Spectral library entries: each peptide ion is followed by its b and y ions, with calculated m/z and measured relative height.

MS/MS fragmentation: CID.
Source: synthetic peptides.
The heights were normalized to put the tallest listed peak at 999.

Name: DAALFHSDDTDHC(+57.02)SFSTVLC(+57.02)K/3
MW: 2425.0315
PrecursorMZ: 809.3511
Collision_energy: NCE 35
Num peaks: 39
258.108 130 b3
307.143 70 y2
354.191 10 y6^2
371.193 60 b4
420.228 80 y3
518.261 60 b5
519.296 40 y4
551.257 10 y9^2
620.344 370 y5
655.320 120 b6
663.273 140 b12^2
677.300 30 y11^2
707.376 110 y6
727.824 340 y12^2
742.352 90 b7
743.289 250 b13^2
785.337 170 y13^2
786.805 130 b14^2
842.851 50 y14^2
854.444 100 y7
857.379 80 b8
860.339 70 b15^2
886.367 420 y15^2
903.855 50 b16^2
941.476 220 y8
954.896 999 y16^2
972.406 260 b9
1003.913 110 b18^2
1028.430 839 y17^2
1060.455 160 b19^2
1073.453 30 b10
1084.972 70 y18^2
1101.507 180 y9
1120.491 110 y19^2
1140.470 70 b20^2
1188.480 160 b11
1238.566 30 y10
1325.539 30 b12
1454.640 20 y12

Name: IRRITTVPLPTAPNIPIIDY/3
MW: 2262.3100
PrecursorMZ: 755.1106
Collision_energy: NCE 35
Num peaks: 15
297.108 40 y2
410.192 30 y3
420.774 40 b7^2
525.843 110 b9^2
620.329 260 y5
624.893 40 b11^2
660.411 360 b12^2
765.959 30 b14^2
822.501 999 b15^2
927.570 440 b17^2
944.509 110 y8
984.112 420 b18^2
1041.625 230 b19^2
1213.646 40 y11
1423.783 10 y13

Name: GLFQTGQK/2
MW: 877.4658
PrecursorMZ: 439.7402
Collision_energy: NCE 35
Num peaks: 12
147.113 40 y1
171.113 160 b2
275.171 20 y2
318.181 120 b3
332.193 90 y3
354.687 999 y6^2
433.241 180 y4
547.287 70 b5
561.299 280 y5
604.309 20 b6
708.367 739 y6
732.367 70 b7

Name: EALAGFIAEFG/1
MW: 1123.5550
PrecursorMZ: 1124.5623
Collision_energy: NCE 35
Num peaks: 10
536.271 20 y5
589.298 110 b6
683.340 20 y6
702.382 200 b7
740.361 30 y7
773.419 160 b8
811.398 40 y8
902.462 549 b9
924.483 50 y9
1049.530 999 b10

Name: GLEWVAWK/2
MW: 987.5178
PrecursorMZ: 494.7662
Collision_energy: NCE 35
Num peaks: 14
147.113 44 y1
171.113 333 b2
300.155 155 b3
333.192 488 y2
404.229 466 y3
409.713 355 y6^2
466.255 577 y7^2
486.235 733 b4
503.298 244 y4
585.303 333 b5
656.340 466 b6
689.377 821 y5
818.420 999 y6
842.420 266 b7